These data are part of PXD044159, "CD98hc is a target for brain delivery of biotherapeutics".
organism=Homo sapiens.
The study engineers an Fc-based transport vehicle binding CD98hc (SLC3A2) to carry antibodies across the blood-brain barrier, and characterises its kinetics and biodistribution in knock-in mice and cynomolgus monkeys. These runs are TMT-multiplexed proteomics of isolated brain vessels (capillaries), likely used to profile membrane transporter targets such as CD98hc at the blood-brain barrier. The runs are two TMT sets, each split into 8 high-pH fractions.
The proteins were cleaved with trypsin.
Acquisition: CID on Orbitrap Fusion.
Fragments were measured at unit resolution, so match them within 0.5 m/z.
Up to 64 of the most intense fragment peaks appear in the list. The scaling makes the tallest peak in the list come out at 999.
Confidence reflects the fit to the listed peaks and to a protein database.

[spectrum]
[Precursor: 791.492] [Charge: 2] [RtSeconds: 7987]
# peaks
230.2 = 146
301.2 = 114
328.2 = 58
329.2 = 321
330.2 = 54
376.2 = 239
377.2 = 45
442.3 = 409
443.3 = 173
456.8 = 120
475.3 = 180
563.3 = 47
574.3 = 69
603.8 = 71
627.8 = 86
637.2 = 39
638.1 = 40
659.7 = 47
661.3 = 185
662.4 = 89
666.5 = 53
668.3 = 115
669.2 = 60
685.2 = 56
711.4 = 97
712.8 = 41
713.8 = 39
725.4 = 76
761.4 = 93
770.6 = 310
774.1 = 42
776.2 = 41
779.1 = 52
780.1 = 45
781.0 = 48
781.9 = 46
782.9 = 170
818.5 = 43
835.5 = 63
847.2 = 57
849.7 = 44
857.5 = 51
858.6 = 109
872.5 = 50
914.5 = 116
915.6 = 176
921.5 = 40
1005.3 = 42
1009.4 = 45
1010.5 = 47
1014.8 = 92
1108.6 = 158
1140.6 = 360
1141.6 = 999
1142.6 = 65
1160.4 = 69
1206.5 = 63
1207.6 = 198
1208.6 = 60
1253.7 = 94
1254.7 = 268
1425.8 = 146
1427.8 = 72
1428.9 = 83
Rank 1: [TMT6plex]-VLPEGPVWVK[TMT6plex] (confidence 99%)
Modifications: a TMT 6/10/11-plex tag on the N-terminus and a TMT 6/10/11-plex tag on K10
Formula: C71[13C]8H126N14[15N]2O17
Calculated mass: 1580.9696 Da
Explained intensity: 34%
Bond coverage: 7 of 9
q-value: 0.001
From protein: Basement membrane-specific heparan sulfate proteoglycan core protein (HSPG2, P98160)
Species: Homo sapiens
Peptide ends: one end was not made by the enzyme
Ions assigned:
- a1, 301.2
- b1, 329.2
- y1, 376.2
- y1 isotope, 377.2
- b2, 442.3
- y2, 475.3
- y9++, 627.8
- y3, 661.3
- y3 isotope, 662.4
- b4, 668.3
- b4 isotope, 669.2
- b5, 725.4
- y5, 857.5
- y6, 914.5
- b7, 921.5
- y8, 1140.6
- y9, 1253.7